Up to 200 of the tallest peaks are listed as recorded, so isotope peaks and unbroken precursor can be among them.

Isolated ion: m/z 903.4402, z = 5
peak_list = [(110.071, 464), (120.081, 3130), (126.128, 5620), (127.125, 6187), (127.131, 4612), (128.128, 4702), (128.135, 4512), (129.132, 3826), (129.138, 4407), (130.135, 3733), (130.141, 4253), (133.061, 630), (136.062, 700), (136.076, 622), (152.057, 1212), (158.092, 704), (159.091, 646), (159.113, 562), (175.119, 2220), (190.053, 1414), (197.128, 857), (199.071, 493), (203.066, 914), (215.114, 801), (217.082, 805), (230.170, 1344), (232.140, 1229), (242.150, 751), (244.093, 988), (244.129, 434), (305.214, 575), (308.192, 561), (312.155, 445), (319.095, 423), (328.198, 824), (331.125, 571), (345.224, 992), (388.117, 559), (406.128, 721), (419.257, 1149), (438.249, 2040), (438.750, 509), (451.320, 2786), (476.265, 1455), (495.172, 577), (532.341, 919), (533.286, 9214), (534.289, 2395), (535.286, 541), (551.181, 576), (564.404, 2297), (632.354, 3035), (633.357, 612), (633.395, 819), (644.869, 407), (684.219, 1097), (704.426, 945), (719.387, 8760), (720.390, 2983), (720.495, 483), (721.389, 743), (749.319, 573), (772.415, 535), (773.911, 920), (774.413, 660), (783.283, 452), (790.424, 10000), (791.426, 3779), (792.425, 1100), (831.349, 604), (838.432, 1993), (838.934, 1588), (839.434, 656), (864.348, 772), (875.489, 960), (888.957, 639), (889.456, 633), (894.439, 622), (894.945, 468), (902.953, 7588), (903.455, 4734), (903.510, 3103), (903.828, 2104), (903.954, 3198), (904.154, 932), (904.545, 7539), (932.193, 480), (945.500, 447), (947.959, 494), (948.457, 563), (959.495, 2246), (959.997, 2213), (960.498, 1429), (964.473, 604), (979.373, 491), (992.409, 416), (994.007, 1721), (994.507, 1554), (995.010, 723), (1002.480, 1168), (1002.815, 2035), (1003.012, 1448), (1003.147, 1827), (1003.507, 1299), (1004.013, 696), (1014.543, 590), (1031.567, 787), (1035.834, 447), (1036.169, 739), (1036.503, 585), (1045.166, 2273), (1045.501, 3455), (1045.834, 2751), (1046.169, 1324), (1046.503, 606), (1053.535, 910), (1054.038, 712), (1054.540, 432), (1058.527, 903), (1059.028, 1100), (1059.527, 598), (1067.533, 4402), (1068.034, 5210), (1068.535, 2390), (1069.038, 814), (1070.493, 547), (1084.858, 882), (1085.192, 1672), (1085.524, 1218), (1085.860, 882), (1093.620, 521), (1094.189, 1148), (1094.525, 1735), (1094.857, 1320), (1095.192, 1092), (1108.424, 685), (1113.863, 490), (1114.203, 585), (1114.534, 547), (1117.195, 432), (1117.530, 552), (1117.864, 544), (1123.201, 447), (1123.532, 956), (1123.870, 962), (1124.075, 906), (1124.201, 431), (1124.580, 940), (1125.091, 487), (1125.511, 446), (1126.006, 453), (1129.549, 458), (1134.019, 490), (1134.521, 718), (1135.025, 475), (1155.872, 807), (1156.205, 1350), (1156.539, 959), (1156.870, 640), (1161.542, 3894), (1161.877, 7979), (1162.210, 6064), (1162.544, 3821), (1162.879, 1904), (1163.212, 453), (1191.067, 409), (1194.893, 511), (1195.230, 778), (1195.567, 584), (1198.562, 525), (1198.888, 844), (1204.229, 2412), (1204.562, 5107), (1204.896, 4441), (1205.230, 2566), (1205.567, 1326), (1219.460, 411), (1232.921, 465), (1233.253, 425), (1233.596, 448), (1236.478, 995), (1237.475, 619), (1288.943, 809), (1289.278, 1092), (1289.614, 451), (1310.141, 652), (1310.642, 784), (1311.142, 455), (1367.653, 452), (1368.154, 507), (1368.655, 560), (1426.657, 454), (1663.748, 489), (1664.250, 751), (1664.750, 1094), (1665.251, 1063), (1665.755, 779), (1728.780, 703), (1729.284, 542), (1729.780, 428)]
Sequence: [TMTpro]-NLTANGVASREEEEISELQEDDRDQFSDQLASVGMLGR
Posterior probability: 99%
Modified residues: a TMTpro tag on the N-terminus; Mass error: +0.2 ppm; Intensity explained: 69%; Bond coverage: 28 of 37; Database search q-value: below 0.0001; Source protein: Exportin-4 (XPO4, Q9C0E2); Protein positions: 449-486; Taxon: Homo sapiens
Peaks accounted for: 120.08 -> F immonium, 126.13 -> reporter ion, 127.13 -> reporter ion, 127.13 -> reporter ion, 128.13 -> reporter ion, 128.14 -> reporter ion, 129.13 -> reporter ion, 129.14 -> reporter ion, 130.14 -> reporter ion, 130.14 -> reporter ion, 158.09 -> y1-NH3, 175.12 -> y1, 199.07 -> internal SE-H2O, 203.07 -> internal SD, 215.11 -> y2-NH3, 217.08 -> internal SE, 232.14 -> y2, 242.15 -> internal LQ, 244.09 -> internal DQ, 244.13 -> internal SVG, 305.21 -> tag ion, 328.20 -> y3-NH3, 331.13 -> internal SDQ, 345.22 -> y3, 419.26 -> b1, 476.27 -> y4, 532.34 -> b2, 533.29 -> y5, 534.29 -> y5 13C, 632.35 -> y6, 633.36 -> y6 13C, 633.40 -> b3, 644.87 -> b10++, 704.43 -> b4, 719.39 -> y7, 720.39 -> y7 13C, 721.39 -> y7 13C2, 772.42 -> y8-H2O, 773.91 -> b12++, 774.41 -> b12++ 13C, 790.42 -> y8, 791.43 -> y8 13C, 792.43 -> y8 13C2, 838.43 -> b13++, 838.93 -> b13++ 13C, 839.43 -> b13++ 13C2, 875.49 -> b6, 894.44 -> b14-NH3++, 894.95 -> b14-NH3++ 13C, 947.96 -> y17++, 948.46 -> y17++ 13C, 959.50 -> b15++, 960.00 -> b15++ 13C, 960.50 -> b15++ 13C2, 994.01 -> b16-H2O++, 994.51 -> b16-H2O++ 13C, 995.01 -> b16-H2O++ 13C2, 1002.48 -> b24+++, 1002.82 -> b24+++ 13C, 1003.01 -> b16++, 1003.15 -> b24+++ 13C2, 1003.51 -> b16++ 13C, 1004.01 -> b16++ 13C2, 1014.54 -> y10-NH3, 1031.57 -> y10, 1045.17 -> b25+++, 1045.50 -> b25+++ 13C, 1045.83 -> b25+++ 13C2, 1046.17 -> b25+++ 13C3, 1058.53 -> b17-H2O++, 1059.03 -> b17-H2O++ 13C, 1059.53 -> b17-H2O++ 13C2, 1067.53 -> b17++, 1068.03 -> b17++ 13C, 1068.54 -> b17++ 13C2, 1069.04 -> b17++ 13C3, 1094.19 -> b26+++, 1094.53 -> b26+++ 13C, 1094.86 -> b26+++ 13C2, 1095.19 -> b26+++ 13C3, 1123.20 -> b27+++, 1123.53 -> b27+++ 13C, 1123.87 -> b27+++ 13C2, 1124.08 -> b18++, 1124.20 -> b27+++ 13C3, 1124.58 -> b18++ 13C, 1125.09 -> b18++ 13C2, 1125.51 -> y20-NH3++, 1126.01 -> y20-NH3++ 13C, 1134.02 -> y20++, 1134.52 -> y20++ 13C, 1135.03 -> y20++ 13C2, 1161.54 -> b28+++, 1161.88 -> b28+++ 13C, 1162.21 -> b28+++ 13C2, 1162.54 -> b28+++ 13C3, 1204.23 -> b29+++, 1204.56 -> b29+++ 13C, 1204.90 -> b29+++ 13C2, 1205.23 -> b29+++ 13C3, 1310.14 -> b21++, 1310.64 -> b21++ 13C, 1311.14 -> b21++ 13C2, 1367.65 -> b22++, 1368.15 -> b22++ 13C, 1368.66 -> b22++ 13C2

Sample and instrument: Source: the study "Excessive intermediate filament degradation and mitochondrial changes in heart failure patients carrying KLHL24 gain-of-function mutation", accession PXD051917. Sample origin: Homo sapiens. Digestion was done with trypsin. Data were collected with HCD fragmentation on Orbitrap Exploris 480.